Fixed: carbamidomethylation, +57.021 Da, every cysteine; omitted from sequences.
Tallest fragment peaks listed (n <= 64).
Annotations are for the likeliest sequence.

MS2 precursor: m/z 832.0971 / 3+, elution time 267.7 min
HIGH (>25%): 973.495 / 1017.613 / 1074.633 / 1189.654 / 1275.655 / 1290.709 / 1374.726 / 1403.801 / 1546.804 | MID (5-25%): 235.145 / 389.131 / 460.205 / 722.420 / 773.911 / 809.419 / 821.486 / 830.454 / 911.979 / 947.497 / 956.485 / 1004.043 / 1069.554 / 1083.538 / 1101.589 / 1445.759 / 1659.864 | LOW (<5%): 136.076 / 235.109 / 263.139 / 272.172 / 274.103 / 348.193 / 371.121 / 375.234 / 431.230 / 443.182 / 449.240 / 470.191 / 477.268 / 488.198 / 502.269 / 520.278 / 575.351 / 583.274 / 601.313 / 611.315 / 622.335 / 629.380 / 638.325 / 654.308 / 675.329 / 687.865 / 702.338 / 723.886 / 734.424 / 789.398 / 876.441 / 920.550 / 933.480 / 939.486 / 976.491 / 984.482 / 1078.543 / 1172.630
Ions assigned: 272.172 [y2], 629.380 [y5], 876.441 [y7], 973.495 [y8], 1101.589 [y9], 1275.655 [y11], 638.325 [y11++], 1374.726 [y12], 687.865 [y12++], 1445.759 [y13], 1546.804 [y14], 773.911 [y14++], 830.454 [y15++], 911.979 [y16++], 947.497 [y17++], 1004.043 [y18++], 274.103 [b3], 389.131 [b4], 488.198 [b5], 371.121 [b4-H2O], 470.191 [b5-H2O], 583.274 [b6-H2O], 654.308 [b7-H2O], 460.205 [a5], 235.109 [internal-AY], 348.193 [internal-LAY], 449.240 [internal-AYLT], 136.076 [imm Y]
Interpretation: TGDDVLAYLTAVSSKPSCPFIPR
Estimated confidence: 99%
Chemical formula: C111H176N28O35S
Precursor mass error: +4.9 ppm
Bond coverage: 15 of 22
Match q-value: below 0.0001

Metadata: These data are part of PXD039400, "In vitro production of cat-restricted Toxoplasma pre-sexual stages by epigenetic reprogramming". Species in the dataset: Homo sapiens and Toxoplasma gondii RH. Conditions of this sample: strain: RH AP2XII-1 mAID / AP2XI-2 mAID; material: infected human foreskin fibroblast cells; genotype: AP2XII-1 and AP2XI-2 conditional double knockdown (auxin-inducible degron); treatment: indole-3-acetic acid (AP2 depletion); time: 48 h; medium: DMEM with 10% fetal bovine serum. Protease used: trypsin. MS instrument: Q Exactive HF.